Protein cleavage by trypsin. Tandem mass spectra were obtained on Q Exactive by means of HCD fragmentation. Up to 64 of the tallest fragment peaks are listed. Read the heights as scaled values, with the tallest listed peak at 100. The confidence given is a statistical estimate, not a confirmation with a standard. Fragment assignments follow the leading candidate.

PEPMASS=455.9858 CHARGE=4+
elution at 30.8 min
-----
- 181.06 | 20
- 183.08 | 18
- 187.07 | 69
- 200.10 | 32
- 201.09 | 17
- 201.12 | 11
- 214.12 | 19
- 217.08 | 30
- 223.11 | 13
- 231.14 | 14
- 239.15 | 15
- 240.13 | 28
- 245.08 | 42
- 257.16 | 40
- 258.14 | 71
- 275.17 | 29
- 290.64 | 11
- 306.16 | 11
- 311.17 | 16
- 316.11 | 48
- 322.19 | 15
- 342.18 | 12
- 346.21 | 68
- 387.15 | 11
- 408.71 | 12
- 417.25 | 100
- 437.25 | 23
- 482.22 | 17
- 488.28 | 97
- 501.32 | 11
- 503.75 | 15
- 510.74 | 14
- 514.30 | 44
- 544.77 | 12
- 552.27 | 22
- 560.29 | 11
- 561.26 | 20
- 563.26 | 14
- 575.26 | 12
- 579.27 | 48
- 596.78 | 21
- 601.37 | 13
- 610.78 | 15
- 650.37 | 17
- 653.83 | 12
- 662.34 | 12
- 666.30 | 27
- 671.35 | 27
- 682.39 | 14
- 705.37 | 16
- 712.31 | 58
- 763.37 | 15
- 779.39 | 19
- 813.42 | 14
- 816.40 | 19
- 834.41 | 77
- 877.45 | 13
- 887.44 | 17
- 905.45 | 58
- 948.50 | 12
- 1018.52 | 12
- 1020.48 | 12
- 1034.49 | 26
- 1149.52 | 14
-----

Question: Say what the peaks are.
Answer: y2 (275.17), y3 (346.21), y4 (417.25), y5 (488.28), y6 (601.37), b2 (187.07), b3 (316.11), b4 (387.15), b7 (834.41), b8 (905.45), b9 (1020.48), b9^2 (510.74), b10 (1149.52), b10^2 (575.26), b11^2 (610.78), y2-18 (257.16), y2-17 (258.14), b7-18 (816.40), b7-18^2 (408.71), b8-18 (887.44), a8 (877.45), internal EA-18 (183.08), internal AQ (200.10), internal EA (201.09), internal AAA (214.12), internal DE-28 (217.08), internal DE (245.08), internal AAAQ (342.18)

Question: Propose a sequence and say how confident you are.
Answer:
1) ADEAYRKADEALAAAQK [high, 99%]
Likely interfering peptide: NM(ox)SVHLSPC(cam)FR, charge 3, m/z 455.21; its peaks: y2 (322.19), y3 (482.22), y4 (579.27), y5 (666.30), y6 (779.39)